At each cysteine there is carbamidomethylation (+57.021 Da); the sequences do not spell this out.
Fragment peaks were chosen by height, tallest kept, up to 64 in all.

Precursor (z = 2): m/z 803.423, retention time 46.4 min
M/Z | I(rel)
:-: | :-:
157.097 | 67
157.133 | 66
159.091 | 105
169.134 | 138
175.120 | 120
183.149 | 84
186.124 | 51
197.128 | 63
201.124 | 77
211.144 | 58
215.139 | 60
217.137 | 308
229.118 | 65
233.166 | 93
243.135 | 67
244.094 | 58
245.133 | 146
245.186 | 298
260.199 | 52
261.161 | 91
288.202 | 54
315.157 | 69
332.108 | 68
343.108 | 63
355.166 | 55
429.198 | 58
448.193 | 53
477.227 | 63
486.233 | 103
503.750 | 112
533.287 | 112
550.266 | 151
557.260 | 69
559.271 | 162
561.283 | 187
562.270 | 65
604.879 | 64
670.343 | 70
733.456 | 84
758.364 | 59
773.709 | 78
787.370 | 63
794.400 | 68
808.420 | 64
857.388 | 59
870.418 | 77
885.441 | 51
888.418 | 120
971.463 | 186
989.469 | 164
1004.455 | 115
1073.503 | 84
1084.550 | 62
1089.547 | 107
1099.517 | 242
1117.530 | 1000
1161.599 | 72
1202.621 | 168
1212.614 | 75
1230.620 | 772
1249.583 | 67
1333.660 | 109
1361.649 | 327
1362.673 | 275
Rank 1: IFYHPETTQLMIL
Confidence: very strong
Alternative assignments: none in contention
Calculated mass: 1604.8273 Da
Share of listed intensity explained: 64%
Bonds covered: 8 of 12
Source protein: RNA-binding protein FXR1 (FXR1, P51114)
Residues: 159-171
Protein's organism: Homo sapiens
Peptide ends: one end was not made by the enzyme
Order not shown by the fragments: I1-F2, Y3-H4, P5-E6
Assignments: 217.137 is int LM-CO, 233.166 is a2, 245.133 is int LM, 245.186 is y2, 261.161 is b2, 429.198 is int PETT, 486.233 is b8-H2O++, 533.287 is a4, 550.266 is b9-H2O++, 557.260 is int PETTQ, 559.271 is b9++, 561.283 is b4, 670.343 is int PETTQL, 787.370 is b6, 794.400 is precursor-H2O++, 870.418 is b7-H2O, 888.418 is b7, 971.463 is b8-H2O, 989.469 is b8, 1099.517 is b9-H2O, 1117.530 is b9, 1202.621 is a10, 1212.614 is b10-H2O, 1230.620 is b10, 1333.660 is a11, 1361.649 is b11

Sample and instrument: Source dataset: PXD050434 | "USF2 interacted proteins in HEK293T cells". This one is from Homo sapiens. Conditions of this sample: strain: HEK293T; material: cells; genotype: overexpression of GFP-USF2; treatment: GFP-Trap pull-down (bait GFP-USF2); extract: GFP-Trap eluate. The proteins had been digested by trypsin. Instrument = Orbitrap Exploris 240; fragmentation = HCD.